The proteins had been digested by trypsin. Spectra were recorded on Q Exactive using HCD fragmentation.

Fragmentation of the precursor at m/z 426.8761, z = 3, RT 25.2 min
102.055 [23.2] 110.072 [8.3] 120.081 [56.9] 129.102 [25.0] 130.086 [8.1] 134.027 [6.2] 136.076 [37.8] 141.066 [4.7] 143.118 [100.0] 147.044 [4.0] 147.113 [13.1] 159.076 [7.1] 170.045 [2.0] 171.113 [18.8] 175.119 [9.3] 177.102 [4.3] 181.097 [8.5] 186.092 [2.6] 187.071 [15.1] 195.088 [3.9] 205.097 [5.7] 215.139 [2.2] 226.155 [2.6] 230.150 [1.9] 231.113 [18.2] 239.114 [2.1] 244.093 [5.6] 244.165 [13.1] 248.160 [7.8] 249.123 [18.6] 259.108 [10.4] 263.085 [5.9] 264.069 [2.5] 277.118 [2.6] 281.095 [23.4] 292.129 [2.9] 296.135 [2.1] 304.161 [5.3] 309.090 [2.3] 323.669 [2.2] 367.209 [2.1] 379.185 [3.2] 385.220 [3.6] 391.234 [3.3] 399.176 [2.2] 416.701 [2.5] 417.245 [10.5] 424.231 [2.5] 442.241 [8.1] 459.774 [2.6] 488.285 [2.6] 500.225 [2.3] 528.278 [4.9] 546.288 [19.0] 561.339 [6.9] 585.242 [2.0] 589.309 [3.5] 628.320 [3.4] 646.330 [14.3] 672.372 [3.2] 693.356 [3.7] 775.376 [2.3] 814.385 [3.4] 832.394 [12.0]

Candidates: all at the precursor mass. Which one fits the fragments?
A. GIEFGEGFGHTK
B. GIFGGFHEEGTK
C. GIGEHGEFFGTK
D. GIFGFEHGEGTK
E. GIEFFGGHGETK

A, that is, GIEFGEGFGHTK.

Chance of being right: 99%
Peak identities: imm(E) (102.055), imm(H) (110.072), imm(F) (120.081), y1-H2O (129.102), y1-NH3 (130.086), a2 (143.118), y1 (147.113), int(GE-CO) (159.076), b2 (171.113), int(FG-CO) (177.102), int(GE) (187.071), int(GH) (195.088), int(FG) (205.097), y2-H2O (230.150), int(HT) (239.114), int(GEG) (244.093), y2 (248.160), int(EF-CO) (249.123), int(EF-H2O) (259.108), int(EF) (277.118), int(GHT) (296.135), y6++ (323.669), y3-H2O (367.209), y7-H2O++ (379.185), y3 (385.220), int(GFGH) (399.176), y8++ (416.701), y4-H2O (424.231), y4 (442.241), y5 (589.309), y6-H2O (628.320), y6 (646.330), y7 (775.376), y8-H2O (814.385), y8 (832.394)